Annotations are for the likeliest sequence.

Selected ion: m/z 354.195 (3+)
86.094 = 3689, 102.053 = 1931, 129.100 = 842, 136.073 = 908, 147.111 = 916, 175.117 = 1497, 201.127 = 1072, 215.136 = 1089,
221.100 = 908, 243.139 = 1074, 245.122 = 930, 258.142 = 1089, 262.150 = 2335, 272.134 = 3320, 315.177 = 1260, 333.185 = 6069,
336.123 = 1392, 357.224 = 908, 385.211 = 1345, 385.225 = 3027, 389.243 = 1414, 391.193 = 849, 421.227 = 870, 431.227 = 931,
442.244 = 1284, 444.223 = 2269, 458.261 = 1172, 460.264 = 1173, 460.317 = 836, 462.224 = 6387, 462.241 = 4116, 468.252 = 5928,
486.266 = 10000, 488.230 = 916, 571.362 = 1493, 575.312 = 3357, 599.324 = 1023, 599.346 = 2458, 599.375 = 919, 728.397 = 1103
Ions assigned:
  175.117 y1
  262.150 y2
  333.185 y3
  462.224 y4
  575.312 y5
  272.134 b2
  385.225 b3
  486.266 b4
  599.346 b5
  728.397 b6
  245.122 y2-NH3
  315.177 y3-H2O
  444.223 y4-H2O
  468.252 b4-H2O
  357.224 a3
  215.136 internal IT
  86.094 imm L/I
  102.053 imm E
Putative peptide: RDITLEASR
Reliability: secure
Molecular formula: C43H77N15O16
Calculated monoisotopic mass: 1059.5673 Da
Intensity explained: 68%
Cleavages seen: 7 of 8
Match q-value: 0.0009
Protein's organism: Homo sapiens
Measured neutral mass: 1059.563 Da
Order not fixed by the main ion series: R1-D2

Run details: The specimen is from Homo sapiens. The protease used was trypsin. MS instrument: TripleTOF 5600.